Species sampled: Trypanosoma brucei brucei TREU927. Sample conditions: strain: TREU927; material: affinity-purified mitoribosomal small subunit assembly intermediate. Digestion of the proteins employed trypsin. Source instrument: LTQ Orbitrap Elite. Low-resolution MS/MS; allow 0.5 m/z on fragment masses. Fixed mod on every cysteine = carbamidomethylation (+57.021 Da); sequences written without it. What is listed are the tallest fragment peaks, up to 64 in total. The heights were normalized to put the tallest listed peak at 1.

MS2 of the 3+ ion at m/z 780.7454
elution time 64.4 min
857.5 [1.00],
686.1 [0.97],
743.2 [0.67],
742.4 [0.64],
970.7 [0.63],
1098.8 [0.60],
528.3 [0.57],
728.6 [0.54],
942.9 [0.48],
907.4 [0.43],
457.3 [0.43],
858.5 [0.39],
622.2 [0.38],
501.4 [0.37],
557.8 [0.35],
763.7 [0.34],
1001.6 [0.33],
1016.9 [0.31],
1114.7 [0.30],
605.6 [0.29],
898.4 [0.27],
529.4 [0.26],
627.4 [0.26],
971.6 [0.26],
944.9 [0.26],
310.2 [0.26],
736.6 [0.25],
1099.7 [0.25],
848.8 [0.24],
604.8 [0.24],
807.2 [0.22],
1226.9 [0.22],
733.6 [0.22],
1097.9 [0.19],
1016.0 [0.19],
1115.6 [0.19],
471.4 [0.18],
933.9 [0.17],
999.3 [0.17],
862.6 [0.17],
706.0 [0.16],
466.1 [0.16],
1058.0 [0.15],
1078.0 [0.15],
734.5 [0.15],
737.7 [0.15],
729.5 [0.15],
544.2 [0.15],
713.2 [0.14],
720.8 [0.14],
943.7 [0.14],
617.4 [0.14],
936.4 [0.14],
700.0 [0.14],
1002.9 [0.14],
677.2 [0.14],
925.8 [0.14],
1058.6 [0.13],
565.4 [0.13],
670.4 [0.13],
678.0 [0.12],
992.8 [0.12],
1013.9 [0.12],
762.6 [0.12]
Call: WQRPAQYAIQQLETVAFYK (99%)
Mods: none | Mass error: +3.5 ppm | Share of listed intensity explained: 67% | Backbone bonds with an ion: 15 of 18 | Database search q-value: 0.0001 | Source protein: Mitochondrial processing peptidase alpha subunit, putative (Tb11.02.1480, Q386B6) | Protein positions: 204-222 | Residues the ladder does not order: P4-Y7
Fragment assignments:
857.5 [1.00] <y7>,
686.1 [0.97] <b11++>,
743.2 [0.67] <?>,
742.4 [0.64] <b12++>,
970.7 [0.63] <y8>,
1098.8 [0.60] <y9>,
528.3 [0.57] <y4>,
728.6 [0.54] <y6>,
942.9 [0.48] <b16++>,
907.4 [0.43] <b15++>,
457.3 [0.43] <y3>,
858.5 [0.39] <y7 isotope>,
622.2 [0.38] <b10++>,
501.4 [0.37] <b8++>,
557.8 [0.35] <b9++>,
763.7 [0.34] <?>,
1001.6 [0.33] <b8>,
1016.9 [0.31] <?>,
1114.7 [0.30] <b9>,
605.6 [0.29] <?>,
898.4 [0.27] <?>,
529.4 [0.26] <y4 isotope>,
627.4 [0.26] <y5>,
971.6 [0.26] <y8 isotope>,
944.9 [0.26] <?>,
310.2 [0.26] <y2>,
736.6 [0.25] <?>,
1099.7 [0.25] <y9 isotope>,
848.8 [0.24] <?>,
604.8 [0.24] <?>,
807.2 [0.22] <b13++>,
1226.9 [0.22] <y10>,
733.6 [0.22] <b12-H2O++>,
1097.9 [0.19] <b18++>,
1016.0 [0.19] <b17++>,
1115.6 [0.19] <b9 isotope>,
471.4 [0.18] <b3>,
933.9 [0.17] <?>,
999.3 [0.17] <?>,
862.6 [0.17] <?>,
706.0 [0.16] <y12++>,
466.1 [0.16] <b7++>,
1058.0 [0.15] <?>,
1078.0 [0.15] <y18++>,
734.5 [0.15] <?>,
737.7 [0.15] <?>,
729.5 [0.15] <y6 isotope>,
544.2 [0.15] <?>,
713.2 [0.14] <?>,
720.8 [0.14] <?>,
943.7 [0.14] <?>,
617.4 [0.14] <?>,
936.4 [0.14] <?>,
700.0 [0.14] <?>,
1002.9 [0.14] <?>,
677.2 [0.14] <?>,
925.8 [0.14] <?>,
1058.6 [0.13] <?>,
565.4 [0.13] <?>,
670.4 [0.13] <y11++>,
678.0 [0.12] <?>,
992.8 [0.12] <?>,
1013.9 [0.12] <y17++>,
762.6 [0.12] <?>